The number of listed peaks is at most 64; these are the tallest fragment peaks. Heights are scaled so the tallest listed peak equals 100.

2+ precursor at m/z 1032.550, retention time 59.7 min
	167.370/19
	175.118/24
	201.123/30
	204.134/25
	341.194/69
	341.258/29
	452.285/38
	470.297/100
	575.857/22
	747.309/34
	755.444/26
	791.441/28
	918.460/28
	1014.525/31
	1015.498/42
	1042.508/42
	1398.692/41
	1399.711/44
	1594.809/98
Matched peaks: 204.134 y2 +GK, 341.194 y3 +H, 755.444 y7, 1042.508 y10 +GDD, 1398.692 y13 +NLE, 1594.809 y15 +PV, 341.258 b3 +VLK, 470.297 b4 +E, 452.285 b4-18, 201.123 SL internal
Peptide call: VLKEPVNLEGDDTSLIHGK, fairly high
PTMs: none | Molecular formula: C90H150N24O31 | Backbone bonds with an ion: 7 of 18 | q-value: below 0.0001 | Protein match: Sodium-dependent neutral amino acid transporter B(0)AT2 (SLC6A15, Q9H2J7) | Precursor neutral mass: 2063.085 Da | Residues the ladder does not order: V1-K3, P5-V6, N7-E9, G10-D12, T13-I16, G18-K19

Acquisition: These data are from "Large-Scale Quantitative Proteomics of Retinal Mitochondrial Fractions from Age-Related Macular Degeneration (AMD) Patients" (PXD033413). The sample was prepared from Homo sapiens. The sample: material: retinal pigment epithelium, organelle-enriched fraction; clinical group: no AMD (Minnesota Grading System stage 1). For digestion, trypsin was used. MS instrument: Orbitrap Fusion Lumos.